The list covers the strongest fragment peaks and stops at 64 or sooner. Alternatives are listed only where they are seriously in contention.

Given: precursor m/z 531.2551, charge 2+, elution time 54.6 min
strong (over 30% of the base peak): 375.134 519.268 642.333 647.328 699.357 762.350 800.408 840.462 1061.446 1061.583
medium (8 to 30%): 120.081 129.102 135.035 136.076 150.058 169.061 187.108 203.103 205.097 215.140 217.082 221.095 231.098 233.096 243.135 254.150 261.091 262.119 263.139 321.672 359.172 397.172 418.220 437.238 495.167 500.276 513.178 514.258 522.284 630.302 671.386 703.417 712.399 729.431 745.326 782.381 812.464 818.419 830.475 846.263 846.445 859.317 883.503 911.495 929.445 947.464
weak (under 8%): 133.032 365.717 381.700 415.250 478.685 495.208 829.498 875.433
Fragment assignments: 205.097 y1, 262.119 y2, 418.220 y3, 519.268 y4, 647.328 y5, 762.350 y6, 875.433 y7, 630.302 y5-NH3, 745.326 y6-NH3, 169.061 b2-H2O, 397.172 b4-H2O, 782.381 b7-H2O
Proposed sequence: EGIDQTRGW (confidence 99%)
Modified residues: none | Molecular formula: C45H68N14O16 | Calculated monoisotopic mass: 1060.4938 Da | Matched intensity: 21% | Cleavages seen: 7 of 8 | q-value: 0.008 | Source protein: Isoleucine--tRNA ligase, cytoplasmic (IARS1, P41252) | Protein positions: 559-567 | Species: Homo sapiens | Observed mass: 1060.496 Da | Order not shown by the fragments: E1-G2

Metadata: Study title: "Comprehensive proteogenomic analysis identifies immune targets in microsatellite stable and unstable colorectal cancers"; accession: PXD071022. Source organism: Homo sapiens. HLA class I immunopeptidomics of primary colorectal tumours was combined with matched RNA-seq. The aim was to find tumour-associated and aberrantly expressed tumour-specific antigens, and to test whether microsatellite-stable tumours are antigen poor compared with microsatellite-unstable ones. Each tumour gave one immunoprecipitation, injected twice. Recorded for this sample: material: primary tumor tissue (large intestine); clinical group: colorectal adenocarcinoma; extract: HLA class I peptides (W6/32 immunoprecipitation). The analysis was done without digesting the sample with a protease. Acquisition was done on Orbitrap Ascend.